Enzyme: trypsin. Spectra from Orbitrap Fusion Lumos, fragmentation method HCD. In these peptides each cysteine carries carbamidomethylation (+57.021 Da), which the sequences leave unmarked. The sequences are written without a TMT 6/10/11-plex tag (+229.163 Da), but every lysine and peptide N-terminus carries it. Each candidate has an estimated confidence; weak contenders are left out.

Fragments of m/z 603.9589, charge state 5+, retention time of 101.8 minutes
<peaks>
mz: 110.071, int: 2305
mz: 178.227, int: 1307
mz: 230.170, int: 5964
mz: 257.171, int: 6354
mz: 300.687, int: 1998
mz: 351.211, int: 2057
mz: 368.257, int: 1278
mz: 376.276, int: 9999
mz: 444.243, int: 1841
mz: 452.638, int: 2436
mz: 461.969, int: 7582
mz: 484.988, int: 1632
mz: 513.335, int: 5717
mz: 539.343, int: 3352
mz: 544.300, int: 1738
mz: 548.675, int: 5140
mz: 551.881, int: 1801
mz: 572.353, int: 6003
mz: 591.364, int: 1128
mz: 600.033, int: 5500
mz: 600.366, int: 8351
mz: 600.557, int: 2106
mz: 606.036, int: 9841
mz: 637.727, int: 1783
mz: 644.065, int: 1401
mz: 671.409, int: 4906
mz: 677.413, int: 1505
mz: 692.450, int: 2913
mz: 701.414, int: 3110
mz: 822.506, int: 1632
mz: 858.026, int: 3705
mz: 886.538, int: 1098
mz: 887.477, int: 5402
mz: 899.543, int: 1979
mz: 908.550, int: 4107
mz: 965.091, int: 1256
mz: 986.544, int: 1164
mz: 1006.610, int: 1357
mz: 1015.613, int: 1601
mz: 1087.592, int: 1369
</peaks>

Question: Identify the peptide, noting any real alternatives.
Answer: KGTKPPSPYATITVGETSHK
Conf.: 99%

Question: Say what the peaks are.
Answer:
376.276	y1
513.335	y2
257.171	y2++
600.366	y3
300.687	y3++
701.414	y4
351.211	y4++
887.477	y6
444.243	y6++
986.544	y7
1087.592	y8
544.300	y8++
551.881	b4++
368.257	b4+++
692.450	b7++
461.969	b7+++
822.506	b9++
548.675	b9+++
858.026	b10++
572.353	b10+++
908.550	b11++
606.036	b11+++
965.091	b12++
1015.613	b13++
677.413	b13+++
899.543	b11-H2O++
1006.610	b13-H2O++
600.557	parent-NH3^5
110.071	imm(H)
230.170	intact tag

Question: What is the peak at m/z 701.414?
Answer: For m/z 701.414, the assignment is y4: the last 4 residues (TSHK), charge 1+.